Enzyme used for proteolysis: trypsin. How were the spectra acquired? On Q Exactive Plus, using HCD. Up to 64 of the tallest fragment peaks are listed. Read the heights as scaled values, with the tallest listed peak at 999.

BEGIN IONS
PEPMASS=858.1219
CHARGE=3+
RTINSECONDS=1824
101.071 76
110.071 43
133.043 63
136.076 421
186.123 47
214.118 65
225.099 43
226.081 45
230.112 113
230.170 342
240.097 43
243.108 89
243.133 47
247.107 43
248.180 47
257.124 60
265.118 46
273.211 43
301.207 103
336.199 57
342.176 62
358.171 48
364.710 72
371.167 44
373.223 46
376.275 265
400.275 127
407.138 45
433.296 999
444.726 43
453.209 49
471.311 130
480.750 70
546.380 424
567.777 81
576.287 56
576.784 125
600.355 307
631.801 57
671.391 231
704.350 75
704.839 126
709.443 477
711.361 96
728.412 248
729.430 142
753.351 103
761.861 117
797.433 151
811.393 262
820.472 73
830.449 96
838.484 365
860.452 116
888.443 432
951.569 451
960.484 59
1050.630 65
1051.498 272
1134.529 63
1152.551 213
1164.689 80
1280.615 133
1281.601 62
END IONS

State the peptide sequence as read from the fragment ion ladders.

From precursor m/z 858.1219 and charge 3+, the neutral mass comes to 2571.344 Da.

The y ladder begins at 19.018 (water plus a proton) and is read from the C-terminus:
y1 376.275: +357.257 = K(+229.16)
y2 433.296: +57.021 = G
y3 546.380: +113.084 = L/I
y4 709.443: +163.063 = Y
y5 838.484: +129.041 = E
y6 951.569: +113.085 = L/I
y7 1050.630: +99.061 = V
y8 1164.689: +114.059 = N
From the last y ion up to MH+: 1407.66 = an unassigned stretch

b-ion series, N-terminus onward, starting at 1.007 (a proton):
b1 301.207: +300.200 = A with the terminal +229.16
b2 400.275: +99.068 = V
b3 471.311: +71.036 = A
b4 600.355: +129.044 = E
b5 671.391: +71.036 = A
b6 728.412: +57.021 = G
b7 888.443: +160.031 = C(+57.02)
b8 1051.498: +163.055 = Y
b9 1152.551: +101.053 = T
b10 1280.615: +128.064 = Q

Given the precursor mass, the b ion at 1280.615 and the y ion at 1164.689 break bonds that are 128.05 apart: Q

The matched sequence, (+229.16)-AVAEAGC(+57.02)YTQQNVLEYLGK(+229.16), has a theoretical mass of 2571.341 Da. The mass differences alone cannot distinguish L from I.

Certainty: 0.99
Labelled peaks: 376.28 y1; 433.30 y2; 546.38 y3; 709.44 y4; 838.48 y5; 951.57 y6; 1050.63 y7; 1164.69 y8; 301.21 b1; 400.28 b2; 471.31 b3; 600.36 b4; 671.39 b5; 728.41 b6; 888.44 b7; 1051.50 b8; 1152.55 b9; 1280.62 b10; 820.47 y5-18; 273.21 a1; 860.45 a7; 186.12 internal NV-28; 214.12 internal NV; 230.11 internal TQ; 243.11 internal QN; 243.13 internal LE; 247.11 internal YT-18; 257.12 internal QQ; 265.12 internal YT; 342.18 internal QNV; 358.17 internal TQQ; 371.17 internal QQN; 101.07 imm(Q); 133.04 imm(C(cam)); 136.08 imm(Y); 230.17 whole tag